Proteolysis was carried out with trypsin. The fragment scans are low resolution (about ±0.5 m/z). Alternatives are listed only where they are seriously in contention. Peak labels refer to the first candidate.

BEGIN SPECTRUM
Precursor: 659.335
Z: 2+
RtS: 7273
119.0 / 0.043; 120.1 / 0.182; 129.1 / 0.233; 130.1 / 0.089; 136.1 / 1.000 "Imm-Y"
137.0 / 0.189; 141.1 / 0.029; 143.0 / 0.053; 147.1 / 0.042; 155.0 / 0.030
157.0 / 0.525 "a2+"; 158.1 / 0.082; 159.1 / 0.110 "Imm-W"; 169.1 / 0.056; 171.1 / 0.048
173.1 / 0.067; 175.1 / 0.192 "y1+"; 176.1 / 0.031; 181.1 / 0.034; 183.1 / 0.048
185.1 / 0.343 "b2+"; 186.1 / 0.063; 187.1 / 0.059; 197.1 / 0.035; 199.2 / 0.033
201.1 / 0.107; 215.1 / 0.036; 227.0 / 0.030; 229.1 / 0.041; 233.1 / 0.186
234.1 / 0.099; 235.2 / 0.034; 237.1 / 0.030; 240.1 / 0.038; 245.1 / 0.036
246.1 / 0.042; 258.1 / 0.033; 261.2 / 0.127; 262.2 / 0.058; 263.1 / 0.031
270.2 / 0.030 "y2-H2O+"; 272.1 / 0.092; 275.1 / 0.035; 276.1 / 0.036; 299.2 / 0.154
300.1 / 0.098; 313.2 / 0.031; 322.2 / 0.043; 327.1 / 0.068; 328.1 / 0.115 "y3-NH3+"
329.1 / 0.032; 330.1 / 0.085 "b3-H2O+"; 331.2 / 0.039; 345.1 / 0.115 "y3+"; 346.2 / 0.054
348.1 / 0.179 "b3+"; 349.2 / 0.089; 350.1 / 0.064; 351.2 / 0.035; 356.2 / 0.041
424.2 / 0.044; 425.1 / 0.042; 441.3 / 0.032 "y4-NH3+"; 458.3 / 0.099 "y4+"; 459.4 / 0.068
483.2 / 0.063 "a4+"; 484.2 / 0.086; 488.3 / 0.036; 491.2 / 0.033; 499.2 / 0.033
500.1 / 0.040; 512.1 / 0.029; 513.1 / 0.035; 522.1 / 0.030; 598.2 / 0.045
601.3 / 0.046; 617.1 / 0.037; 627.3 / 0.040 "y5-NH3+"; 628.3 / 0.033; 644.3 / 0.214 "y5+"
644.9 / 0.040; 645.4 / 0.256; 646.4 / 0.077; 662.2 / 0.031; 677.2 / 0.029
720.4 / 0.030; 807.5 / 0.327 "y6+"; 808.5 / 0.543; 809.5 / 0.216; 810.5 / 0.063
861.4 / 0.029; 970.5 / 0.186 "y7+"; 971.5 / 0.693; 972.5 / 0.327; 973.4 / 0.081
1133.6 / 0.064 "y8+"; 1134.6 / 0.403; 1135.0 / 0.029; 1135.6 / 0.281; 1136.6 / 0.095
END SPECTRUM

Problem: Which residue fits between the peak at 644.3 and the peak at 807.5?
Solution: A difference of 163.2 is observed; it matches tyrosine (Y), residue mass 163.1.

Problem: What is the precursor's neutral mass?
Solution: That works out to 1316.655 Da: (m/z − 1.00728) × 2.

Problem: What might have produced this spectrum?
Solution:
1) SPYYYWIGIR: 0.99

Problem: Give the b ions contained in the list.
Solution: b2 and b3.

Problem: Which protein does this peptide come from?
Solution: L-selectin (Sell, P18337), residues 83 to 92.

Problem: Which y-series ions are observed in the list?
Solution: y1, y3, y4, y5, y6, y7 and y8.

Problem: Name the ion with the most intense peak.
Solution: The ion at m/z 136.1 is Imm-Y, corresponding to the immonium ion of tyrosine.